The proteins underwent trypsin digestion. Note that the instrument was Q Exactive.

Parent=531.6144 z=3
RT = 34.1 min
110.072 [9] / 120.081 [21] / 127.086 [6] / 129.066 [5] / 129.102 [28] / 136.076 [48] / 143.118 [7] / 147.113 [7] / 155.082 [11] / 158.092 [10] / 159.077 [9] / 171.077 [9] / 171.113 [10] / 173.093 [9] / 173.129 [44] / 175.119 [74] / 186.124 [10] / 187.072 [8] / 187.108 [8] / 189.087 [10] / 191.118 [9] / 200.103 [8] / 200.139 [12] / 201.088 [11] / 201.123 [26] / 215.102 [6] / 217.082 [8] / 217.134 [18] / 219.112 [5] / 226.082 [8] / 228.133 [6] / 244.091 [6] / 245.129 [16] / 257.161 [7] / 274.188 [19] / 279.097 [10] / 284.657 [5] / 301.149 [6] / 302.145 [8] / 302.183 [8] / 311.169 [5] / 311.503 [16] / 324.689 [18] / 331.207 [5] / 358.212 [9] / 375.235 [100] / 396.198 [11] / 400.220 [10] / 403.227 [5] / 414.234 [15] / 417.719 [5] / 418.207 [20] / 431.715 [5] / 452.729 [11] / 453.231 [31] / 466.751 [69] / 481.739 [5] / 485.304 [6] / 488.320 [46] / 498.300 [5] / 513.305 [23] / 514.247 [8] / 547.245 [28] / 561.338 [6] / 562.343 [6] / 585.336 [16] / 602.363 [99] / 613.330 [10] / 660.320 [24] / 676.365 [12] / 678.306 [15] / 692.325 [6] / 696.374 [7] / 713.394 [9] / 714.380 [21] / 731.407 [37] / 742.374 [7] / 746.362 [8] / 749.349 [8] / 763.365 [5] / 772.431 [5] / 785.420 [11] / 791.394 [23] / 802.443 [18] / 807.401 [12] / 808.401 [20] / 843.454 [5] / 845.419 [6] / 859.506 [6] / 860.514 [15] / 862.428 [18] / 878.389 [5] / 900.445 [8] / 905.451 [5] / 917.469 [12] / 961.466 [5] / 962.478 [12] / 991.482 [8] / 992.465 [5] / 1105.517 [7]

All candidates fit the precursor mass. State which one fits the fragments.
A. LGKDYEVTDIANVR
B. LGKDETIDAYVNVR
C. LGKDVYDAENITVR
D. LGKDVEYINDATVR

Final answer: C, LGKDVYDAENITVR. Per candidate, the matched b and y ions number 5 for A, 5 for B, 18 for C and 7 for D.

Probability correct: 99%
Identified fragments: 136.076: Y immonium | 143.118: a2 | 158.092: y1-NH3 | 159.077: internal DA-CO | 171.113: b2 | 173.093: internal AE-CO | 173.129: internal TV-CO | 175.119: y1 | 186.124: internal GK | 187.072: internal DA | 187.108: internal DV-CO | 200.139: internal NI-CO | 201.088: internal AE | 201.123: internal TV | 215.102: internal DV | 226.082: internal EN-H2O | 228.133: internal NI | 244.091: internal EN | 257.161: y2-NH3 | 274.188: y2 | 279.097: internal YD | 301.149: internal GKD | 358.212: y3-NH3 | 375.235: y3 | 396.198: b7(2+) | 400.220: internal GKDV | 414.234: b4 | 431.715: b8(2+) | 488.320: y4 | 513.305: b5 | 585.336: y5-NH3 | 602.363: y5 | 676.365: b6 | 713.394: y6-H2O | 714.380: y6-NH3 | 731.407: y6 | 785.420: y7-NH3 | 791.394: b7 | 802.443: y7 | 862.428: b8 | 900.445: y8-NH3 | 917.469: y8 | 991.482: b9 | 1105.517: b10